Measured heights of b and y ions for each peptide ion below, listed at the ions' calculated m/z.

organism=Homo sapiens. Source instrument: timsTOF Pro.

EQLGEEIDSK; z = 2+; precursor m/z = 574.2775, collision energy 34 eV
[
234.145,"63" y2
349.172,"100" y3
462.256,"55" y4
591.298,"87" y5
720.341,"44" y6
777.362,"78" y7
890.447,"59" y8
]

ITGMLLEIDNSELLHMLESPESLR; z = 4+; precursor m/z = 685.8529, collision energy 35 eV
[
301.169,"98" y5(2+)
403.201,"83" b4
504.278,"62" y4
516.285,"88" b5
599.798,"78" y10(2+)
601.330,"81" y5
629.369,"23" b6
656.340,"77" y11(2+)
688.362,"62" y6
712.882,"94" y12(2+)
758.412,"69" b7
777.403,"55" y13(2+)
817.405,"23" y7
820.919,"100" y14(2+)
877.941,"50" y15(2+)
930.489,"24" y8
935.454,"63" y16(2+)
1061.530,"52" y9
1198.589,"82" y10
1311.673,"41" y11
]

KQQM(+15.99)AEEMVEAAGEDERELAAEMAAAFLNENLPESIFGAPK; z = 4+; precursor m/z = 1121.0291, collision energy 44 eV
[
372.224,"59" y4
519.293,"22" y5
546.247,"100" b9(2+)
719.409,"63" y7
732.334,"70" b6
764.904,"88" y14(2+)
945.504,"66" y9
1058.588,"73" y10
1167.023,"57" b21(2+)
1172.631,"60" y11
1231.544,"95" b22(2+)
1332.583,"70" b24(2+)
1368.101,"58" b25(2+)
1415.717,"42" y13
]

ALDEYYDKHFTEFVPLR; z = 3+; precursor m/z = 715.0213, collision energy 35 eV
[
300.155,"81" b3
385.256,"60" y3
429.198,"52" b4
484.324,"77" y4
568.256,"29" b9(2+)
631.393,"100" y5
760.435,"45" y6
776.401,"89" y12(2+)
857.933,"53" y13(2+)
861.483,"50" y7
979.968,"67" y15(2+)
1008.551,"40" y8
1273.705,"55" y10
]

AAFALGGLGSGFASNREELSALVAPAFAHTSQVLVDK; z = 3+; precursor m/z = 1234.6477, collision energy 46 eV
[
588.314,"42" b7
701.398,"75" b8
968.482,"67" b20(2+)
1110.076,"54" b23(2+)
1120.579,"11" b13
1145.595,"84" b24(2+)
1501.262,"100" b31(2+)
]

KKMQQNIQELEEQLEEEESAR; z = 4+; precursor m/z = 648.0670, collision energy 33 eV
[
246.156,"44" y2
333.188,"44" y3
462.231,"21" y4
516.296,"46" b4
591.273,"14" y5
685.858,"65" b11(2+)
720.316,"100" y6
731.339,"70" y12(2+)
814.409,"52" b13(2+)
849.358,"41" y7
870.951,"45" b14(2+)
962.443,"11" y8
1128.583,"28" b9
1241.667,"29" b10
]

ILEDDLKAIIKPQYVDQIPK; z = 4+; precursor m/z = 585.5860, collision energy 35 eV
[
244.166,"79" y2
356.218,"95" b3
357.250,"100" y3
544.293,"92" y9(2+)
586.272,"74" b5
664.882,"94" y11(2+)
699.404,"28" y6
898.488,"52" b8
1087.578,"54" y9
1124.656,"49" b10
1441.841,"49" y12
]

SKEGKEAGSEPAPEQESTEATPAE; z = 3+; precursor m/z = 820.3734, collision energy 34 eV
[
316.150,"62" y3
417.198,"61" y4
502.238,"41" b10(2+)
530.293,"35" b5
586.283,"64" b12(2+)
634.810,"74" b13(2+)
659.336,"81" b6
730.373,"17" b7
763.360,"76" b15(2+)
805.357,"54" y8
986.443,"73" b19(2+)
1003.469,"35" b10
1021.961,"57" b20(2+)
1062.459,"6" y10
1072.485,"81" b21(2+)
1156.530,"100" b23(2+)
1171.559,"47" b12
]

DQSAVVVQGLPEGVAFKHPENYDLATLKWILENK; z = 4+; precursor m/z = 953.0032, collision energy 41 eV
[
244.093,"33" b2
261.156,"98" y2
331.125,"52" b3
390.198,"77" y3
402.162,"75" b4
501.230,"76" b5
503.282,"44" y4
600.299,"100" b6
616.366,"55" y5
664.900,"40" y11(2+)
699.367,"18" b7
803.946,"98" y13(2+)
980.518,"7" b19(2+)
1406.737,"65" y24(2+)
1491.790,"43" y26(2+)
]

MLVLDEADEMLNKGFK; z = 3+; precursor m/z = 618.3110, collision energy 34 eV
[
245.132,"54" b2
344.200,"31" b3
351.203,"40" y3
479.298,"27" y4
483.758,"57" y8(2+)
576.790,"47" y10(2+)
593.341,"25" y5
641.311,"50" y11(2+)
698.824,"100" y12(2+)
706.425,"33" y6
755.366,"41" y13(2+)
804.901,"72" y14(2+)
837.465,"52" y7
966.508,"36" y8
1081.535,"46" y9
1152.572,"29" y10
1281.614,"32" y11
1396.641,"68" y12
]

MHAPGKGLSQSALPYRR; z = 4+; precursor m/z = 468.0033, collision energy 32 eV
[
269.107,"63" b2
296.172,"94" y4(2+)
331.220,"77" y2
340.144,"59" b3
388.232,"61" y6(2+)
494.283,"40" y3
539.294,"100" y9(2+)
591.336,"44" y4
595.836,"86" y10(2+)
624.346,"70" y11(2+)
688.361,"36" b14(2+)
716.905,"81" y13(2+)
765.431,"93" y14(2+)
800.950,"70" y15(2+)
862.489,"33" y7
879.451,"50" b9
1077.580,"70" y9
]

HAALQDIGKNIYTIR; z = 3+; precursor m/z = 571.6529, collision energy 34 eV
[
209.103,"100" b2
389.251,"47" y3
521.283,"39" b5
539.324,"48" y9(2+)
552.314,"47" y4
636.310,"98" b6
665.398,"82" y5
717.409,"52" y12(2+)
749.394,"37" b7
779.441,"54" y6
788.446,"66" y14(2+)
806.416,"30" b8
964.557,"53" y8
1077.641,"37" y9
]

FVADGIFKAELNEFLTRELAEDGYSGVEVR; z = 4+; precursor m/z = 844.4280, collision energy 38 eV
[
318.181,"71" b3
403.230,"55" y3
433.208,"42" b4
475.261,"66" b9(2+)
491.235,"32" y9(2+)
502.298,"34" y4
539.782,"58" b10(2+)
559.320,"79" y5
591.275,"40" y11(2+)
603.314,"40" b6
646.352,"100" y6
653.346,"54" b12(2+)
717.867,"51" b13(2+)
791.401,"34" b14(2+)
809.415,"32" y7
840.913,"55" y15(2+)
866.437,"38" y8
897.455,"48" y16(2+)
898.467,"36" b16(2+)
970.989,"35" y17(2+)
981.464,"39" y9
1035.510,"53" y18(2+)
1041.039,"35" b18(2+)
1078.557,"25" b10
1092.532,"45" y19(2+)
1110.506,"51" y10
1149.074,"45" y20(2+)
1181.543,"26" y11
1197.621,"56" b21(2+)
1249.114,"28" y22(2+)
1255.134,"27" b22(2+)
1283.645,"55" b23(2+)
1294.627,"25" y12
]

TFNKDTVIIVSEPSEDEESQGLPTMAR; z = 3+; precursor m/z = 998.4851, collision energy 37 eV
[
377.197,"48" y3
460.248,"48" b8(2+)
480.750,"100" y9(2+)
516.790,"93" b9(2+)
566.324,"62" b10(2+)
575.297,"52" y5
609.840,"25" b11(2+)
688.381,"33" y6
707.336,"35" b6
745.403,"35" y7
806.404,"29" b7
823.870,"53" y15(2+)
873.461,"55" y8
888.391,"43" y16(2+)
919.488,"71" b8
931.907,"40" y17(2+)
960.493,"40" y9
981.441,"43" y18(2+)
1017.481,"61" b18(2+)
1032.572,"46" b9
1060.997,"48" b19(2+)
1089.536,"34" y10
1125.026,"58" b20(2+)
1131.641,"29" b10
1210.079,"22" b22(2+)
1218.673,"53" b11
1646.733,"14" y15
]